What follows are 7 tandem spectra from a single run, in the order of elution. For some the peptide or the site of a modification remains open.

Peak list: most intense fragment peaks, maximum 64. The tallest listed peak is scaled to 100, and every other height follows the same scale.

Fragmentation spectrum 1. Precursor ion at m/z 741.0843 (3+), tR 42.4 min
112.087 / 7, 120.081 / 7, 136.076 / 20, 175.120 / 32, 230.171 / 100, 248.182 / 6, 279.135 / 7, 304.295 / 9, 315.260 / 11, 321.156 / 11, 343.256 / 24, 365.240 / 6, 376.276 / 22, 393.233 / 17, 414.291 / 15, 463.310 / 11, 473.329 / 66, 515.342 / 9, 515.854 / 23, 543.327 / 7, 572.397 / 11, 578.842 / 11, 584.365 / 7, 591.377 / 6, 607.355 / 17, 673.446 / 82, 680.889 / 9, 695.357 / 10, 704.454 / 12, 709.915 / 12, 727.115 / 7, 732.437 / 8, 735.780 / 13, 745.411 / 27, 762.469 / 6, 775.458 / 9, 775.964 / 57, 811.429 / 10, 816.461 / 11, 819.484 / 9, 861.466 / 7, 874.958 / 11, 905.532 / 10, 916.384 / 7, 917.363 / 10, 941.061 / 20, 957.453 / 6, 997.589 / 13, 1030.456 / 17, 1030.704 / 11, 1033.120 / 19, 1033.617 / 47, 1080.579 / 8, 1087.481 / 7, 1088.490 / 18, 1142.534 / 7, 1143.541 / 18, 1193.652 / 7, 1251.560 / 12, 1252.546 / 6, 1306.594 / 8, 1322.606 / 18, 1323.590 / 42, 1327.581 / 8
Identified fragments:
y1 +K[TMT6plex]: 376.276
y2 +P: 473.329
y4 +MQ: 732.437
y5 +E: 861.466
b5 2+: 543.327
b6 2+ +A: 578.842
b7 2+ +G: 607.355
b8 2+ +F: 680.889
b9 2+ +E: 745.411
b11 2+ +MQ: 874.958
y3-NH3: 584.365
imm. F: 120.081
imm. Y: 136.076
intact tag: 230.171
Possible peptides:
1. [TMT6plex]-K[TMT6plex]TFSYAGFEMQPK[TMT6plex] (prob. 0.99)
Theoretical neutral mass: 2220.2221 Da; Bond coverage: 7 of 12; Residues whose order the peaks leave open: K1-Y5, M10-Q11
Likely interfering peptide: [TMT6plex]-LATATETYIK[TMT6plex]PISK[TMT6plex] (3+, m/z 741.79): b2 414.291, y2 463.310, b3 515.342, y4 673.446, y5 1030.704, b8 1080.579

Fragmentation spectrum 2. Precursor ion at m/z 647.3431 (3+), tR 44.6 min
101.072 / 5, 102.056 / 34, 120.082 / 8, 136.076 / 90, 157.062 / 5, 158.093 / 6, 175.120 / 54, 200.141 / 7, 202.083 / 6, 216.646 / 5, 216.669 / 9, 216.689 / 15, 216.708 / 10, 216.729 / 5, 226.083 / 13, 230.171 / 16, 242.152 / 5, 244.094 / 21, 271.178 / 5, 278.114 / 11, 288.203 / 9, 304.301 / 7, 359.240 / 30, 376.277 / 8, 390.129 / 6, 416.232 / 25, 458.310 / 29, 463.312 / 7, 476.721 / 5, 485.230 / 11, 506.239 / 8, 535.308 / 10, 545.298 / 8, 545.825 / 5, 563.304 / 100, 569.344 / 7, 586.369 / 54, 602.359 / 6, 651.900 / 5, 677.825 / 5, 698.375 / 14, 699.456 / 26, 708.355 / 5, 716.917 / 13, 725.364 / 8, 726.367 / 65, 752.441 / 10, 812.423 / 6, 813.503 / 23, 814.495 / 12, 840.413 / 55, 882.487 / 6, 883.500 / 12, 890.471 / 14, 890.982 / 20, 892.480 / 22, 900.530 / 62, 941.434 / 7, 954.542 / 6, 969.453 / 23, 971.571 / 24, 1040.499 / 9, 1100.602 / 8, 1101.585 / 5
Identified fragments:
y1 +R: 175.120
y2 +I: 288.203
y3 +A: 359.240
y4 +V: 458.310
y5 +Q: 586.369
y6 +L: 699.456
y7 +N: 813.503
y8 +S: 900.530
y9 +A: 971.571
y10 +E: 1100.602
b2 +[TMT6plex]-GE: 416.232
b3 +F: 563.304
b4 +Y: 726.367
b5 +N: 840.413
b6 +E: 969.453
b7 +A: 1040.499
y1-NH3: 158.093
y2-NH3: 271.178
y5-NH3: 569.344
y8-NH3: 883.500
y9-NH3: 954.542
b3-H2O: 545.298
b4-H2O: 708.355
a3: 535.308
a4: 698.375
internal SN: 202.083
internal NE-H2O: 226.083
internal LQ: 242.152
internal NE: 244.094
internal YN: 278.114
imm. Q: 101.072
imm. E: 102.056
imm. F: 120.082
imm. Y: 136.076
intact tag: 230.171
Possible peptides:
1. [TMT6plex]-GEFYNEASNLQVAIR (prob. 0.99)
Theoretical neutral mass: 1939.0002 Da; Bond coverage: 13 of 14; Source protein: NADH dehydrogenase [ubiquinone] flavoprotein 1, mitochondrial (Ndufv1, A0A8I6ALF5); Residues whose order the peaks leave open: G1-E2

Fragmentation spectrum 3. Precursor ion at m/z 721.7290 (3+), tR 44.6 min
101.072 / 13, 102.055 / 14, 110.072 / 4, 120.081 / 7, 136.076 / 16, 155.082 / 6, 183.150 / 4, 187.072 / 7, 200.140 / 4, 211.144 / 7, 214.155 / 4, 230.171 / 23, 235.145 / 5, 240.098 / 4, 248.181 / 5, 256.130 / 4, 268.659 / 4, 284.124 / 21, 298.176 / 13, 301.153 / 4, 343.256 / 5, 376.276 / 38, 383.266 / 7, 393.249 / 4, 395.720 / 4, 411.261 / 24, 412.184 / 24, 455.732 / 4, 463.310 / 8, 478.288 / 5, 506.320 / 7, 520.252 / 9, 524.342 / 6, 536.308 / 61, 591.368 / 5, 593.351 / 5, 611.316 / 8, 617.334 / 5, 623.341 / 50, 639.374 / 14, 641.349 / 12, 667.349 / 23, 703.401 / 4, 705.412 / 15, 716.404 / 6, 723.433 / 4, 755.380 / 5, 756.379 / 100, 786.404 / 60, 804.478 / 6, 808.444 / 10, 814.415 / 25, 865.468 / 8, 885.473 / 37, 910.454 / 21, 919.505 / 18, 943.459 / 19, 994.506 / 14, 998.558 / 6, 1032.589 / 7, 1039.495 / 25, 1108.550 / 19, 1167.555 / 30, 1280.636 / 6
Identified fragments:
y6: 617.334
y7 +V: 716.404
imm. Q: 101.072
imm. E: 102.055
imm. Y: 136.076
intact tag: 230.171
Possible peptides:
1. [TMT6plex]-ETLENQNLYLVGASNIR (prob. 0.60)

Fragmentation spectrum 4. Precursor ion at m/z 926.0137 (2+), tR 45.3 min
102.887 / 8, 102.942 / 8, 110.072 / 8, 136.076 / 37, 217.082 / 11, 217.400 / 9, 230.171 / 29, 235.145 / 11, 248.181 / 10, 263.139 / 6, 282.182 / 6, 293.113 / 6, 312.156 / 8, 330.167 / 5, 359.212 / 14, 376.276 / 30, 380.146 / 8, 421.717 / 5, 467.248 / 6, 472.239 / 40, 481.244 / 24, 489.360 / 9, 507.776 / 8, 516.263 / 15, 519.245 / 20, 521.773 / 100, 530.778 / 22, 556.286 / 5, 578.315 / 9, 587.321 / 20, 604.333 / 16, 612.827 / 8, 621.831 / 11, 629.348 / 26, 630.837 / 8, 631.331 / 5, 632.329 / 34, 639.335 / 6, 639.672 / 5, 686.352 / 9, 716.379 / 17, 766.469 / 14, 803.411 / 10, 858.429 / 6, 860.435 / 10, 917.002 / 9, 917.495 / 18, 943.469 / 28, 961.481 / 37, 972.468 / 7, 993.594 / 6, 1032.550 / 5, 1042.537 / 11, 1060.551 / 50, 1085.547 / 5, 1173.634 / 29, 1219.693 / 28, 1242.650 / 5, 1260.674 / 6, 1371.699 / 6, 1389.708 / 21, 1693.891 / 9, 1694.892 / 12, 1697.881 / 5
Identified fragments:
y1 +K[TMT6plex]: 376.276
y2 +I: 489.360
y5 +GGY: 766.469
y7 +NL: 993.594
y9 +PE: 1219.693
b1 +[TMT6plex]-E: 359.212
b2 +C[Carbamidomethyl]: 519.245
b3 +L: 632.329
b5 +PE: 858.429
b6 +N: 972.468
b7 +L: 1085.547
a3: 604.333
p-H2O 2+: 917.002
p-NH3 2+: 917.495
imm. Y: 136.076
intact tag: 230.171
Possible peptides:
1. [TMT6plex]-EC[Carbamidomethyl]LPENLGGYIK[TMT6plex] (prob. 0.99)
Theoretical neutral mass: 1850.0014 Da; Bond coverage: 8 of 11; Source protein: Tyrosine-protein phosphatase non-receptor type 9 (Ptpn9, Q641Z2); Residues whose order the peaks leave open: P4-E5, G8-Y10

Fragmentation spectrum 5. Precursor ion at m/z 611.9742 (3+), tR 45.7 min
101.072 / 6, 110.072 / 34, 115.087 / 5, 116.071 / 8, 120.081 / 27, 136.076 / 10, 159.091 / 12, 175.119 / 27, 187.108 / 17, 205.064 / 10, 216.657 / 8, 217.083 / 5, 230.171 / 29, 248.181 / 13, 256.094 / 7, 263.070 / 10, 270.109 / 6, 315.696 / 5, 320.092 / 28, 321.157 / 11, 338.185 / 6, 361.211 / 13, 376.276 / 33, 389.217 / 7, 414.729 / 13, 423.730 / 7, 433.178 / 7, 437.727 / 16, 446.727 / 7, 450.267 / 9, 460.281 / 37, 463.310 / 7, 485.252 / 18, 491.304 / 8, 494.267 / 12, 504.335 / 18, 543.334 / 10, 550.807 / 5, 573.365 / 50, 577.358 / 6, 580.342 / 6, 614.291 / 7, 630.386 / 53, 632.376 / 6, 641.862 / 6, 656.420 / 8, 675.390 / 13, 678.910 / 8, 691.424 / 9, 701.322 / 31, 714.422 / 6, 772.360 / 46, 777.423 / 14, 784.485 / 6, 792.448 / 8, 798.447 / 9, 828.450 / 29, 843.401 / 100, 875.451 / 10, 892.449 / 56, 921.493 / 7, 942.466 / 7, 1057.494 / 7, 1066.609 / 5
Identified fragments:
y1 +R: 175.119
y2 +Y: 338.185
y3 +F: 485.252
y4 +E: 614.291
y5 +S: 701.322
y6 +A: 772.360
y7 +A: 843.401
y8 +V: 942.466
y9 +D: 1057.494
b1 +[TMT6plex]-M: 361.211
b2 +V: 460.281
b3 +I: 573.365
b4 +G: 630.386
b5 +M[Oxidation]: 777.423
b6 +D: 892.449
y2-NH3: 321.157
b6-CH4SO: 828.450
internal GM[Oxidation]: 205.064
internal SE: 217.083
internal M[Oxidation]D: 263.070
internal GM[Oxidation]D: 320.092
internal IGM[Oxidation]D: 433.178
imm. F: 120.081
imm. Y: 136.076
intact tag: 230.171
Possible peptides:
1. [TMT6plex]-MVIGM[Oxidation]DVAASEFYR (prob. 0.99)
Theoretical neutral mass: 1832.9004 Da; Bond coverage: 13 of 13; Source protein: Gamma-enolase (Eno2, P07323); Residues whose order the peaks leave open: none

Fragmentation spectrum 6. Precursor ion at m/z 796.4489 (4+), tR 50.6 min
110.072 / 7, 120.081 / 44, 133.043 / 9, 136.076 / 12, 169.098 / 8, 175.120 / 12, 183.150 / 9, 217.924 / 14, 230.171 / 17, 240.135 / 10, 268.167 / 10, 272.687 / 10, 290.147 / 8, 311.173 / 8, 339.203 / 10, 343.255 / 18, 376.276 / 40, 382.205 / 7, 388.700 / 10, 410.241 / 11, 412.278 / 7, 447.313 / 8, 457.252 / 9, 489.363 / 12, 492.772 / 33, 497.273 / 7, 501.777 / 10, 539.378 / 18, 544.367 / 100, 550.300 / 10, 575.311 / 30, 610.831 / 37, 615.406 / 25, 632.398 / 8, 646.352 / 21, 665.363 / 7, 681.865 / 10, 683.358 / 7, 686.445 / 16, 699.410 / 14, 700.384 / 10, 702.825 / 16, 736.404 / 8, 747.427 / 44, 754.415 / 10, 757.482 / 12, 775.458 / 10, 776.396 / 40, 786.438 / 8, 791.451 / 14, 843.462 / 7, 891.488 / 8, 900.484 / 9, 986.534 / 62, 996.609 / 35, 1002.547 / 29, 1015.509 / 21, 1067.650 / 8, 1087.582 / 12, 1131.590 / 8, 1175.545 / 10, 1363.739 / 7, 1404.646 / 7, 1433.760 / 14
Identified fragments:
y1 +K[TMT6plex]: 376.276
y2 +A: 447.313
y3 +P: 544.367
y3 2+: 272.687
y4 +A: 615.406
y5 +A: 686.445
y6 +A: 757.482
y9 +PAA: 996.609
y10 +A: 1067.650
b4: 632.398
b5 +D: 747.427
b8 +PSA: 1002.547
b13: 1433.760
internal AAP: 240.135
internal APV: 268.167
internal AAAP: 311.173
internal AAPV: 339.203
internal PVAAA: 410.241
imm. F: 120.081
intact tag: 230.171
Possible peptides:
1. [TMT6plex]-AFLADPSAFAAAAPVAAATTAAPAAAAAPAK[TMT6plex] (prob. 0.90)
Theoretical neutral mass: 3181.7541 Da; Bond coverage: 12 of 30; Residues whose order the peaks leave open: A1-A4, P6-A8, F9-A13, P14-A21, P23-A25

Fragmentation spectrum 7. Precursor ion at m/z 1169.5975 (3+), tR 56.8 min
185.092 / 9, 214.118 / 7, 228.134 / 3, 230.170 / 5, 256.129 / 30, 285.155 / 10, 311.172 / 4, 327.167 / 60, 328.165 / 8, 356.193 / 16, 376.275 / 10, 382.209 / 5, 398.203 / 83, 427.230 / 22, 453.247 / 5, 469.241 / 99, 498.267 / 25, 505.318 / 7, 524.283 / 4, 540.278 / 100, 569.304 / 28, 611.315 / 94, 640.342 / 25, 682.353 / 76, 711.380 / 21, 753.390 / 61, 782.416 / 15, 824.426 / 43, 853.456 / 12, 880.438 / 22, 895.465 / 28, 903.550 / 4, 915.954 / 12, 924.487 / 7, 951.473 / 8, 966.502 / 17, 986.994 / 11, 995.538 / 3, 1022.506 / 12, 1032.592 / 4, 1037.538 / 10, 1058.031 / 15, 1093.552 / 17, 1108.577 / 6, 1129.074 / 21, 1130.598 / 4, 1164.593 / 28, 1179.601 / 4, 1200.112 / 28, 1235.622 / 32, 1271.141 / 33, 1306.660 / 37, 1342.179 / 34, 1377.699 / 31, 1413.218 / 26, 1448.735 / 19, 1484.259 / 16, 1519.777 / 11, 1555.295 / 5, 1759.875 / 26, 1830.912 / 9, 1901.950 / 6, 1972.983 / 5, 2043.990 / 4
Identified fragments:
y1 +K[TMT6plex]: 376.275
y2 +E: 505.318
y5 +RLE: 903.550
y6 +E: 1032.592
y15: 1759.875
y15 2+: 880.438
y16 +A: 1830.912
y16 2+: 915.954
y17 +A: 1901.950
y17 2+: 951.473
y18 +A: 1972.983
y18 2+: 986.994
y19 2+ +A: 1022.506
y20 2+ +A: 1058.031
y21 2+ +A: 1093.552
y22 2+ +A: 1129.074
y23 2+ +A: 1164.593
y24 2+ +A: 1200.112
y25 2+ +A: 1235.622
y26 2+ +A: 1271.141
y27 2+ +A: 1306.660
y28 2+ +A: 1342.179
y29 2+ +A: 1377.699
y30 2+ +A: 1413.218
y31 2+ +A: 1448.735
y32 2+ +A: 1484.259
y33 2+ +A: 1519.777
y34 2+ +A: 1555.295
b2 +[Acetyl]-AA: 185.092
b3 +A: 256.129
b4 +A: 327.167
b5 +A: 398.203
b6 +A: 469.241
b7 +A: 540.278
b8 +A: 611.315
b9 +A: 682.353
b10 +A: 753.390
b11 +A: 824.426
b12 +A: 895.465
b13 +A: 966.502
b14 +A: 1037.538
b15 +A: 1108.577
a3: 228.134
internal AAA: 214.118
internal AAAA: 285.155
internal AAAP: 311.172
intact tag: 230.170
Possible peptides:
1. [Acetyl]-AAAAAAAAAAAAAAAAAAAAAAAAPSGGGGGEEERLEEK[TMT6plex] (prob. 0.99)
Theoretical neutral mass: 3505.7600 Da; Bond coverage: 27 of 38; Source protein: Isoform B of Methyl-CpG-binding protein 2 (Mecp2, Q00566-2); Residues whose order the peaks leave open: A1-A2, P25-E33, R35-E37

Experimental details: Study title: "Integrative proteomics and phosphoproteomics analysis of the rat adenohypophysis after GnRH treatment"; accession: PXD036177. The biological material was derived from Rattus norvegicus. Recorded for this sample: material: adenohypophysis; multiplexed conditions: negative control and GnRH (gonadorelin) treated. Proteolysis: trypsin. Acquisition details: instrument Q Exactive HF, fragmentation HCD.